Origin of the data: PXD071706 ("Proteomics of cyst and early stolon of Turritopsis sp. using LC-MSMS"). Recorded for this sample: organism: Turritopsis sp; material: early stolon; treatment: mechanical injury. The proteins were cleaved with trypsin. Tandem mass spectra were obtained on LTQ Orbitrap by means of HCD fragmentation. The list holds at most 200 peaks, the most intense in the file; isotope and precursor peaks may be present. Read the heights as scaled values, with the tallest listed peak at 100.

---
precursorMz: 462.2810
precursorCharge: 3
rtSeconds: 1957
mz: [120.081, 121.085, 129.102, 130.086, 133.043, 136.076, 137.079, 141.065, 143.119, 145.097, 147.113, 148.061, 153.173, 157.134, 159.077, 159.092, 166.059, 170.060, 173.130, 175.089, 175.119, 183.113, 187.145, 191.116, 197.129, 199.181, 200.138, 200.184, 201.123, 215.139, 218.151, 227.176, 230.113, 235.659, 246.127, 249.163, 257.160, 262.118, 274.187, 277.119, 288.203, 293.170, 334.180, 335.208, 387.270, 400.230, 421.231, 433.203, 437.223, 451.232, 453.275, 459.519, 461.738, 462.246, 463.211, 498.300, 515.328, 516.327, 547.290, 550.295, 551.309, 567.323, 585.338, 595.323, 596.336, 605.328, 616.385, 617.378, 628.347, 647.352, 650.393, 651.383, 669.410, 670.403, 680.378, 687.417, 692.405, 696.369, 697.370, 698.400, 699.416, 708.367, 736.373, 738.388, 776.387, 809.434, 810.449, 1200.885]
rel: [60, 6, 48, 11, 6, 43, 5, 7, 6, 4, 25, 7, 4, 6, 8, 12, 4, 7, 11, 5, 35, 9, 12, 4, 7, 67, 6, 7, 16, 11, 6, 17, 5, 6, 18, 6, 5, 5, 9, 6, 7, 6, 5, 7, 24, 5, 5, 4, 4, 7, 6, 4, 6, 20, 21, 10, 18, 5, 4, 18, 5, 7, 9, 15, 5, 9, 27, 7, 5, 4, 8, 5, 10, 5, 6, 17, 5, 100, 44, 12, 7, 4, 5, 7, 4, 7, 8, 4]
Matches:
#1 KQQISLATQLVR - 0.99
Calculated monoisotopic mass: 1383.8198 Da; Precursor mass error: +1.0 ppm; Intensity explained: 23%; Backbone bonds with an ion: 9 of 11; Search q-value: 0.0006; Precursor neutral mass: 1383.821 Da; Residues whose order the peaks leave open: K1-Q2, Q3-I4
Marked peaks: 175.119 -> y1, 274.187 -> y2, 387.270 -> y3, 515.328 -> y4, 616.385 -> y5, 687.417 -> y6, 257.160 -> b2, 498.300 -> b4, 585.338 -> b5, 293.170 -> b5^2+, 669.410 -> y6-H2O, 335.208 -> y6-H2O^2+, 120.081 -> b2-H2O^2+, 567.323 -> b5-H2O, 516.327 -> y4 isotope